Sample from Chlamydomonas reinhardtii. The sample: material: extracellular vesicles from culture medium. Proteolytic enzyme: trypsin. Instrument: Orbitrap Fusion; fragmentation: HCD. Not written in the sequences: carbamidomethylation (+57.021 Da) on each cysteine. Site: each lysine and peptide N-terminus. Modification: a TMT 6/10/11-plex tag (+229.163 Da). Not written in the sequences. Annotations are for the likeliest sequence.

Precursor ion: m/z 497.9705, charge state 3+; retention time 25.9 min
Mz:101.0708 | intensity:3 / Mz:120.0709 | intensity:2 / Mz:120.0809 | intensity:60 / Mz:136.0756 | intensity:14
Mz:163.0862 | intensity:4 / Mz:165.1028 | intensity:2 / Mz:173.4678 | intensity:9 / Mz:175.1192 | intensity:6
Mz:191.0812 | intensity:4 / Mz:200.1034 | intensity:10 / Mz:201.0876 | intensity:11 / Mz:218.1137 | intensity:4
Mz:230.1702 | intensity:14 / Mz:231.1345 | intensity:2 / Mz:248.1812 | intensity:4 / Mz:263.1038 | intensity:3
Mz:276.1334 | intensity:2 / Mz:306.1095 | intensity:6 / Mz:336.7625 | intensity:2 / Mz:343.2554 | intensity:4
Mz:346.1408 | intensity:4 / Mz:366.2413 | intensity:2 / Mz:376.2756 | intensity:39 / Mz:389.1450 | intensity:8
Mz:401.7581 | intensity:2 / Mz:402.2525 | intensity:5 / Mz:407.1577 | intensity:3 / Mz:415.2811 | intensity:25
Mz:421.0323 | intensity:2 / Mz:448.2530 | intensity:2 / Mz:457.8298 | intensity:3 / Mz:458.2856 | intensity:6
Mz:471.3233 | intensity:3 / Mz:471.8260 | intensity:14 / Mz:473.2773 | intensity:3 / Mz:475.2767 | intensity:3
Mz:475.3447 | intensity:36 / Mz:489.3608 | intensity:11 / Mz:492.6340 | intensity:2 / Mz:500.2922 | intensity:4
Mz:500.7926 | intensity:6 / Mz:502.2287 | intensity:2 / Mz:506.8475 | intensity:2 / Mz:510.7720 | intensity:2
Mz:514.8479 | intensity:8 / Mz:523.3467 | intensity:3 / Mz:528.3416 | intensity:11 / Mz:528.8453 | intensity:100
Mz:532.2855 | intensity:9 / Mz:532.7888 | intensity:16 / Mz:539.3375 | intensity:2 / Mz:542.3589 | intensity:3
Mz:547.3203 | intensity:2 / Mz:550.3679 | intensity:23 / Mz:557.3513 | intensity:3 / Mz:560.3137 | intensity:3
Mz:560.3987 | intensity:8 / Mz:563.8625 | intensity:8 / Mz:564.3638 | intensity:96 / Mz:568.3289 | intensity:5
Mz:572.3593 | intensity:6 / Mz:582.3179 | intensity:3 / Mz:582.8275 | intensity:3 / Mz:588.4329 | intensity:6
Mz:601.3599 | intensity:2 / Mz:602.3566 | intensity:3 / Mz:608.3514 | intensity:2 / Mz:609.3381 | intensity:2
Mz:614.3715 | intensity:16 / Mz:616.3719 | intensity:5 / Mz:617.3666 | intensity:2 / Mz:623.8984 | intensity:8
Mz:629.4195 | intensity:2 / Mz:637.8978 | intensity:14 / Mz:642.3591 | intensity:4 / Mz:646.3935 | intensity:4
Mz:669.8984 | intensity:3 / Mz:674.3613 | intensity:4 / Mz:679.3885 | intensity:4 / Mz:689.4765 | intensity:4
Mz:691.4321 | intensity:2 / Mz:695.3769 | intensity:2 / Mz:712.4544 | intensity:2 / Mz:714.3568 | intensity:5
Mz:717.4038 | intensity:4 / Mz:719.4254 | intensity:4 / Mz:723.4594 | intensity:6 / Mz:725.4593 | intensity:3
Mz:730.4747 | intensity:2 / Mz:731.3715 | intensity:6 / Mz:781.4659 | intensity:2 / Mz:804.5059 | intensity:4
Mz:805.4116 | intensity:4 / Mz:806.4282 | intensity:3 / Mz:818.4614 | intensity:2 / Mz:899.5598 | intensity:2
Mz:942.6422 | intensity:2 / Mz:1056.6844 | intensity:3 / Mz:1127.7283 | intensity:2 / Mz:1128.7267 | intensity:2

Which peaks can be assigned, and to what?
101.0708  imm(Q)
120.0809  imm(F)
200.1034  y2-H2O
201.0876  y2-NH3
218.1137  y2
230.1702  whole tag
276.1334  internal-FQ
415.2811  b3 2+
471.8260  b4 2+
528.8453  b5 2+
564.3638  b6 2+
637.8978  b7 2+
942.6422  b4
1056.6844  b5
1127.7283  b6
1128.7267  b6 M+1

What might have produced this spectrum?
KIEINAFQA (prob. 90%)

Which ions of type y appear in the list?
y2.

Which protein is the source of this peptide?
Pherophorin domain-containing protein (CHLRE_17g717850v5, A0A2K3CQ34), residues 83 to 91.

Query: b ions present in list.
b3, b4, b5, b6 and b7.